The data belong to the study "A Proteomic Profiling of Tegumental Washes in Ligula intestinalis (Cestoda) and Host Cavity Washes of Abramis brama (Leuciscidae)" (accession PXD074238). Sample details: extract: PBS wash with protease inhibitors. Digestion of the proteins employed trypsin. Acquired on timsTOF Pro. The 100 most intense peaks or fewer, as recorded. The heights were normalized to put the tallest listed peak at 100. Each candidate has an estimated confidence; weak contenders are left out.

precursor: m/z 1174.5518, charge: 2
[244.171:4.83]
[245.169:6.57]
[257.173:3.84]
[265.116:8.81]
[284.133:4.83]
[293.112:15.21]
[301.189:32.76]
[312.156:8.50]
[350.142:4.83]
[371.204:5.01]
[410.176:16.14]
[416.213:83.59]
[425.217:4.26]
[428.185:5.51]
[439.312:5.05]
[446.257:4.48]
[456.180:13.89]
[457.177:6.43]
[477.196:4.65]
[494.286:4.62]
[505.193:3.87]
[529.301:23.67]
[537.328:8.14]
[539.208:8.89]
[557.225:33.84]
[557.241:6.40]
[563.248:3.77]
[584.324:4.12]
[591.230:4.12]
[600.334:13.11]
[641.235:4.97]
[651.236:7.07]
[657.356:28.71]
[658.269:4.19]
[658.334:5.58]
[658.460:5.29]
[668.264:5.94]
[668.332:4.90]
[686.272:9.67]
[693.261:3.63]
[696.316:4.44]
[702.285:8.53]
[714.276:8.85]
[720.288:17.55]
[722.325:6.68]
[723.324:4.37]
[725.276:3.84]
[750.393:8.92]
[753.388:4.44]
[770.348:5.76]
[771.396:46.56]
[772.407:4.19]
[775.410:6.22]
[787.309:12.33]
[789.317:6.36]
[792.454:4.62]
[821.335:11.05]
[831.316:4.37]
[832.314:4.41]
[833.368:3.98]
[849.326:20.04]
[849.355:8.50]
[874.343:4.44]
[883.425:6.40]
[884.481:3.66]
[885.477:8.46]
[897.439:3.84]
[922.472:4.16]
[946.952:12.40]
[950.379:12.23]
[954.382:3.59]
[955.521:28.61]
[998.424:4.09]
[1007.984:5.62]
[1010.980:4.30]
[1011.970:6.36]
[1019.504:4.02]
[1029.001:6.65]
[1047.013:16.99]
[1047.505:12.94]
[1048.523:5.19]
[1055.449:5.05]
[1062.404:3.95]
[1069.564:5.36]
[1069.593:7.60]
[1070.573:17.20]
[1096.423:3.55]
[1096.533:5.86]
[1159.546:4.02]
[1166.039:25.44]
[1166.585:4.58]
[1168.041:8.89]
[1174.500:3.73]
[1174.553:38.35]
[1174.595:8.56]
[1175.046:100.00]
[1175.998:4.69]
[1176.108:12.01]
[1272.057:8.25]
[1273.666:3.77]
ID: YEYTYETESLNALNGAIN[Deamidated]GPK (99%)
PTMs: deamidation on N18
Chemical formula: C104H154N24O38
Precursor error: +1.5 ppm
Bond coverage: 15 of 20
Residues the ladder does not order: Y1-E2, E8-L10, G19-K21
Fragment annotation: 301.189 (y3), 416.213 (y4), 529.301 (y5), 600.334 (y6), 657.356 (y7), 771.396 (y8), 884.481 (y9), 955.521 (y10), 1069.564 (y11), 750.393 (y15++), 946.952 (y18++), 293.112 (b2), 456.180 (b3), 557.225 (b4), 720.288 (b5), 849.326 (b6), 950.379 (b7), 1019.504 (y19-H2O++), 539.208 (b4-H2O), 702.285 (b5-H2O), 831.316 (b6-H2O), 265.116 (a2), 428.185 (a3), 821.335 (a6), 1166.039 (prec-NH3++), 1174.553 (prec++), 832.314 (b6-H2O isotope), 1175.046 (prec++ isotope)